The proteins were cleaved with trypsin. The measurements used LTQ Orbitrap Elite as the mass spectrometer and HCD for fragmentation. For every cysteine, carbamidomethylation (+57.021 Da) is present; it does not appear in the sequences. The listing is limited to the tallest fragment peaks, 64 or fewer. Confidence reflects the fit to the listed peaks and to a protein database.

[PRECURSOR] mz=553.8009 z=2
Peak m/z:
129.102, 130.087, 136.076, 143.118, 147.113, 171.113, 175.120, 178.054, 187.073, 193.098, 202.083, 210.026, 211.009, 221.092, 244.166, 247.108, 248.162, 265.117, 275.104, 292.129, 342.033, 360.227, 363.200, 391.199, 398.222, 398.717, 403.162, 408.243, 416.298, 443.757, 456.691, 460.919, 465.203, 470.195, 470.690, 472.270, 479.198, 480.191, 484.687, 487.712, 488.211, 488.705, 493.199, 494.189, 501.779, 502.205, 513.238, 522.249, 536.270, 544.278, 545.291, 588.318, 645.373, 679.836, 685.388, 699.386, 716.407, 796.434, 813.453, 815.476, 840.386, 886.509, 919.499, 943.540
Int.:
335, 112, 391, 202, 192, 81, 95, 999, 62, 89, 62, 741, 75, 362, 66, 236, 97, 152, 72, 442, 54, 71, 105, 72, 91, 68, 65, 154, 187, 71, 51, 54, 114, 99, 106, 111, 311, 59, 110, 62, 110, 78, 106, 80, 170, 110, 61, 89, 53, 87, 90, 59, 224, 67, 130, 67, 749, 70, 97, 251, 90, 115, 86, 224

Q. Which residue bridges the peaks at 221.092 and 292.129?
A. Difference 71.037, in line with alanine (A) (residue mass 71.037).

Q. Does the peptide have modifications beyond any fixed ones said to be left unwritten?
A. No, none.

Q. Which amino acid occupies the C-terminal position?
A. Lysine, written K.

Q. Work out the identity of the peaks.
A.
y1	147.113
y3	416.298
y5	645.373
y6	716.407
y7	815.476
y7++	408.243
y8	886.509
y8++	443.757
y9	943.540
y9++	472.270
b2	221.092
b3	292.129
b4	391.199
y1-H2O	129.102
y1-NH3	130.087
y6-NH3	699.386
a2	193.098
prec-NH3++	545.291
immonium Y	136.076

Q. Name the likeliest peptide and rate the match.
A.
1. YGAVANDIRK	99%

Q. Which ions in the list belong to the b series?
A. b2, b3 and b4.